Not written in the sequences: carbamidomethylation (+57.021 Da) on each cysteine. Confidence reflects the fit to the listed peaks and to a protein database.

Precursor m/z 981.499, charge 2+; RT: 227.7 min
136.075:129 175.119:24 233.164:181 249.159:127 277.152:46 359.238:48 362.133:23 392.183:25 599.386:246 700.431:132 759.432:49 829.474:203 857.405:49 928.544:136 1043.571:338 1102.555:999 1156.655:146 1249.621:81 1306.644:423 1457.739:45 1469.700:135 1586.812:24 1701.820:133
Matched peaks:
175.119 y1
233.164 a2
599.386 y5
700.431 y6
829.474 y7
928.544 y8
1043.571 y9
1156.655 y10
1457.739 y13
1586.812 y14
1701.820 y15
Peptide call: FLDEN(-17.03)GFLDVETPILTR (0.70); else something else (0.30)

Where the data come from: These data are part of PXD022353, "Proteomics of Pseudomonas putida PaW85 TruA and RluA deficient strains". Species of origin: Pseudomonas putida KT2440. Sample conditions: strain: PaW85 (KT2440 isogenic); material: whole cells; genotype: truA deletion; medium: M9 glucose + casamino acids; time: mid-log phase. Digested with trypsin. Measurements were performed with LTQ Orbitrap XL as the instrument.